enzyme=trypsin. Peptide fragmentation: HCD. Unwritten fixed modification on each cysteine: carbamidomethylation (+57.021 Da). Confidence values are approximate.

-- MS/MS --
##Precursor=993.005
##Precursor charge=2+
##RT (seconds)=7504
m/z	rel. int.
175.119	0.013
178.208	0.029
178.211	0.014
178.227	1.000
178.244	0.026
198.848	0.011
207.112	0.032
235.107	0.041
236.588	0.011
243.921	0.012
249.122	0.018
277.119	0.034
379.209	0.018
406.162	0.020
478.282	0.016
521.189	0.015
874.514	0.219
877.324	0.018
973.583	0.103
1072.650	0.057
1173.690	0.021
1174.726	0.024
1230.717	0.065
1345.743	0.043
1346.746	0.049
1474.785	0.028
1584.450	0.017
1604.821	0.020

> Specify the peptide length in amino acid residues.
18 residues.

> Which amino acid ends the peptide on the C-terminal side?
R, that is, arginine.

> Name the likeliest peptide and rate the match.
SFFEEDGTVVPVTVVGFR, probability 0.99

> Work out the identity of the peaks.
874.514: y8, 973.583: y9, 1230.717: y12, 1072.650: y10, 1346.746: y13 isotope, 1345.743: y13, 235.107: b2, 207.112: a2, 1474.785: y14, 1173.690: y11, 406.162: internal FEE, 379.209: y3, 478.282: y4, 521.189: internal FEED, 175.119: y1